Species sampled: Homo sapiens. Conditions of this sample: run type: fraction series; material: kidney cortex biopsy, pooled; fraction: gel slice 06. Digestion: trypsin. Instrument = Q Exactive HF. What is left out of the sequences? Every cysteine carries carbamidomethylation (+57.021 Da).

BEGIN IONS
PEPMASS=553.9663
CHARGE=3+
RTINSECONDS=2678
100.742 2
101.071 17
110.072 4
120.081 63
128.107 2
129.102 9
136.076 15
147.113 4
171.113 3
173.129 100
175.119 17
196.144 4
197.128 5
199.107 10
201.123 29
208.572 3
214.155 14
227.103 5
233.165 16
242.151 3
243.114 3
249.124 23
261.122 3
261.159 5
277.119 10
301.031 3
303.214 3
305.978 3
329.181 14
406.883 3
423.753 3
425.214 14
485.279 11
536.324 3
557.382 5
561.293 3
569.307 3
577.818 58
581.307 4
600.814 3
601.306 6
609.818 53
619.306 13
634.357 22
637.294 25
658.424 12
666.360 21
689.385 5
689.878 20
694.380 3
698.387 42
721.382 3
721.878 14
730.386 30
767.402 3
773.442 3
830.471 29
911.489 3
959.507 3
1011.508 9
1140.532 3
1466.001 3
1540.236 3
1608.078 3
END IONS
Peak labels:
101.071: imm Q
173.129: a2+
175.119: y1+
201.123: b2+
329.181: b3+
561.293: y9++
577.818: y10-CH4SO++
600.814: y10-H2O++
601.306: y10-NH3++
609.818: y10++
634.357: y11-CH4SO++
666.360: y11++
698.387: y12-CH4SO++
721.382: y12-H2O++
721.878: y12-NH3++
730.386: y12++
Ranking:
#1 SIQLPTTVRDIM[Oxidation]NR: probable, 90%
Mods: oxidation on M12; Calculated mass: 1658.8774 Da; Matched intensity: 52%; Bonds covered: 5 of 13; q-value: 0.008; Order not shown by the fragments: S1-I2, T6-N13